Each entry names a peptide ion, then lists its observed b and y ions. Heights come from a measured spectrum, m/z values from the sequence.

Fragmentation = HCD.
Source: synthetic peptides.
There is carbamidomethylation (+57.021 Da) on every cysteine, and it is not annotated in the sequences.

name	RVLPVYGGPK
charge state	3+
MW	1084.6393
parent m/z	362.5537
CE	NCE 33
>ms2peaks
147.113 22.0 = y1; 244.166 22.0 = y2;
256.177 17.0 = b2; 301.187 15.0 = y3;
358.208 31.0 = y4; 369.261 100.0 = b3;
466.314 2.0 = b4; 521.272 39.0 = y5;
565.382 11.0 = b5; 620.340 8.0 = y6;
717.393 5.0 = y7

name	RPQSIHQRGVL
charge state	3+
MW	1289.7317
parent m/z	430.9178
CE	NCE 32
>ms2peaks
132.102 26.2 = y1; 191.614 4.8 = b3^2;
231.170 2.4 = y2; 235.130 3.6 = b4^2;
254.161 17.9 = b2; 355.209 64.3 = y6^2;
360.201 21.4 = b6^2; 382.220 21.4 = b3;
411.751 3.6 = y7^2; 424.230 11.9 = b7^2;
444.293 17.9 = y4; 469.252 79.8 = b4;
502.281 10.7 = b8^2; 519.296 2.4 = y9^2;
530.792 29.8 = b9^2; 567.823 11.9 = y10^2;
572.352 100.0 = y5; 580.326 29.8 = b10^2;
582.336 76.2 = b5; 709.410 98.8 = y6;
719.395 11.9 = b6; 822.494 4.8 = y7;
909.526 9.5 = y8; 1037.585 3.6 = y9;
1134.638 2.4 = y10

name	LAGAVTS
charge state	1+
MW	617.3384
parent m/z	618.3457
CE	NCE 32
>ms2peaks
185.128 10.0 = b2; 207.098 18.0 = y2;
242.150 52.0 = b3; 306.166 6.0 = y3;
313.187 100.0 = b4; 412.255 27.0 = b5;
434.225 3.0 = y5; 513.303 9.0 = b6

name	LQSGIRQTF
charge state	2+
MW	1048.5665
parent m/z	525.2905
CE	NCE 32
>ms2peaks
166.086 8.0 = y1; 242.150 16.0 = b2;
267.134 3.0 = y2; 329.182 2.0 = b3;
386.203 1.0 = b4; 551.294 5.0 = y4;
655.389 2.0 = b6; 664.378 3.0 = y5;
721.399 16.0 = y6; 783.447 1.0 = b7;
808.431 100.0 = y7; 884.495 1.0 = b8;
936.490 9.0 = y8

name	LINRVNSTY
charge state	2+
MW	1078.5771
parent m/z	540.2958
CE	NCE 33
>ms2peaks
182.081 100.0 = y1; 227.175 27.0 = b2;
249.163 2.0 = b4^2; 283.129 38.0 = y2;
341.218 2.0 = b3; 355.719 7.0 = b6^2;
370.161 3.0 = y3; 399.235 5.0 = b7^2;
497.319 29.0 = b4; 596.388 19.0 = b5;
710.431 44.0 = b6; 739.373 6.0 = y6;
797.463 34.0 = b7; 853.416 94.0 = y7;
898.510 27.0 = b8; 966.500 17.0 = y8

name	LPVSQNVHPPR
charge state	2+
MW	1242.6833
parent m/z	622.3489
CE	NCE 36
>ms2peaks
175.119 17.0 = y1; 211.144 31.0 = b2;
272.172 9.0 = y2; 310.213 5.0 = b3;
369.224 100.0 = y3; 467.746 12.0 = y8^2;
506.283 28.0 = y4; 517.281 8.0 = y9^2;
565.807 35.0 = y10^2; 605.352 10.0 = y5;
639.346 3.0 = b6; 719.395 18.0 = y6;
847.453 18.0 = y7; 875.473 9.0 = b8;
934.485 74.0 = y8; 1033.554 39.0 = y9;
1130.607 10.0 = y10

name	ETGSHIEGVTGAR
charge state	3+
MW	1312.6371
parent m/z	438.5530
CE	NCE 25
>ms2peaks
175.119 4.0 = y1; 202.616 23.0 = y4^2;
231.098 1.0 = b2; 246.156 4.0 = y2;
252.150 2.0 = y5^2; 303.178 38.0 = y3;
404.225 100.0 = y4; 470.254 6.0 = y9^2;
503.294 5.0 = y5; 513.770 3.0 = y10^2;
542.281 36.0 = y11^2; 560.315 20.0 = y6;
592.805 11.0 = y12^2; 689.358 9.0 = y7;
802.442 5.0 = y8; 811.358 1.0 = b8

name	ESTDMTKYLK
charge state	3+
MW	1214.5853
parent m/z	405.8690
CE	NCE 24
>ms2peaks
147.113 25.0 = y1; 217.082 8.0 = b2;
260.197 6.0 = y2; 276.181 4.0 = y4^2;
326.705 17.0 = y5^2; 392.225 39.0 = y6^2;
423.260 12.0 = y3; 449.739 100.0 = y7^2;
500.263 93.0 = y8^2; 543.779 40.0 = y9^2;
652.403 17.0 = y5; 783.443 10.0 = y6;
898.470 8.0 = y7

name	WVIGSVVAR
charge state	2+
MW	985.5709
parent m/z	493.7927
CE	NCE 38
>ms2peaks
175.119 15.0 = y1; 246.156 3.0 = y2;
286.155 14.0 = b2; 345.224 4.0 = y3;
444.293 4.0 = y4; 531.325 7.0 = y5;
588.346 45.0 = y6; 701.430 100.0 = y7;
800.499 24.0 = y8

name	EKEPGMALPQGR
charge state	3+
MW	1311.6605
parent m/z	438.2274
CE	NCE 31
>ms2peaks
175.119 6.0 = y1; 229.130 23.0 = y4^2;
232.140 3.0 = y2; 258.145 2.0 = b2;
360.199 9.0 = y3; 372.173 1.0 = b7^2;
387.187 2.0 = b3; 457.252 100.0 = y4;
541.262 2.0 = b5; 570.336 6.0 = y5;
641.373 7.0 = y6; 672.302 3.0 = b6;
743.339 11.0 = b7

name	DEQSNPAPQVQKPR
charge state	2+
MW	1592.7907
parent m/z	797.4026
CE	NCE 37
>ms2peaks
175.119 4.0 = y1; 245.077 19.0 = b2;
272.172 22.0 = y2; 373.135 16.0 = b3;
400.267 6.0 = y3; 426.756 17.0 = y7^2;
460.167 6.0 = b4; 462.275 2.0 = y8^2;
510.801 6.0 = y9^2; 528.325 9.0 = y4;
567.823 1.0 = y10^2; 627.394 7.0 = y5;
742.300 2.0 = b7; 755.452 3.0 = y6;
852.505 70.0 = y7; 923.542 13.0 = y8;
1020.595 100.0 = y9; 1134.638 13.0 = y10;
1221.670 15.0 = y11